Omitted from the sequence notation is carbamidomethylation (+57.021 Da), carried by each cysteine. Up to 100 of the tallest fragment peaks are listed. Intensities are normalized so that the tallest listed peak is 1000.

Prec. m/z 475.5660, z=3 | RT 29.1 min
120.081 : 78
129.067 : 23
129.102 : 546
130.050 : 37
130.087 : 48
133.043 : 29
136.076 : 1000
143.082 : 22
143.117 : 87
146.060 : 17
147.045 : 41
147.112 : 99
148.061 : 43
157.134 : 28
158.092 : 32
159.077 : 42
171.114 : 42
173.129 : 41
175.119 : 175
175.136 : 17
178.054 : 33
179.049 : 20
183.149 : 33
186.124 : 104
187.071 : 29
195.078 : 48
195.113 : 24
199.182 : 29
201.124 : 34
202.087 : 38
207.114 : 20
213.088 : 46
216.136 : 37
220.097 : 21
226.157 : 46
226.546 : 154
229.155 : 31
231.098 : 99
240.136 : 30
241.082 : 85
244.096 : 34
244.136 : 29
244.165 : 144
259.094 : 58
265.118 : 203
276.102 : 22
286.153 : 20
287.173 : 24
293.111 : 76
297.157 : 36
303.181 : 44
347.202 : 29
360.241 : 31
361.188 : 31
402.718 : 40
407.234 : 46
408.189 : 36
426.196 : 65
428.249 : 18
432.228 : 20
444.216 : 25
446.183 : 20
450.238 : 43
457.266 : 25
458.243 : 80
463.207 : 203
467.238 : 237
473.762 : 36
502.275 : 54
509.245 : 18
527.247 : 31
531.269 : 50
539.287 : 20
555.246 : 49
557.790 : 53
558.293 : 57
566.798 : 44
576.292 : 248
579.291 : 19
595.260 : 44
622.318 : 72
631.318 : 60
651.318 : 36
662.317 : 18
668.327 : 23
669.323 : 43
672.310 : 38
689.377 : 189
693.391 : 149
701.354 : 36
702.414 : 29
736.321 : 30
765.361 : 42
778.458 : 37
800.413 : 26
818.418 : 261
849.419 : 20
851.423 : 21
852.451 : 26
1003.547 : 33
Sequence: YEEGKEILCQR
Reliability: very high, 99%
Precursor mass error: -0.3 ppm | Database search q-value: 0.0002 | Protein: Ribosome biogenesis GTPase YqeH (yqeH, A0AAE5XBN7) | Residues: 31-41 | Species: Fervidobacterium changbaicum | Observed mass: 1423.676 Da | Residues the ladder does not order: none
Assignments: immonium C(cam) (133.043), immonium Y (136.076), y1-NH3 (158.092), internal EG-CO (159.077), y1 (175.119), internal GK (186.124), internal EG (187.071), internal EE-CO (231.098), internal EE-H2O (241.082), internal EE (259.094), a2 (265.118), y2-NH3 (286.153), b2 (293.111), y2 (303.181), internal GKEI (428.249), y3-NH3 (446.183), y3 (463.207), y7²⁺ (473.762), y8²⁺ (502.275), y9-H2O²⁺ (557.790), y9-H2O²⁺ 13C (558.293), y9²⁺ (566.798), y4 (576.292), y10-H2O²⁺ (622.318), y10²⁺ (631.318), y5 (689.377), b6 (736.321), y6-H2O (800.413), y6 (818.418), y8 (1003.547)

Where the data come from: Sample source (organism): Fervidobacterium changbaicum. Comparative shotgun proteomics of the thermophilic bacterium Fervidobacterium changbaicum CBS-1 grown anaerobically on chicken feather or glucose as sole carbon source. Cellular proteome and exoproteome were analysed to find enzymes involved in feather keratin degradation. Experimental condition: strain: CBS-1; genome: CP026721. The peptides come from proteins digested with trypsin. Acquired on Orbitrap Exploris 480.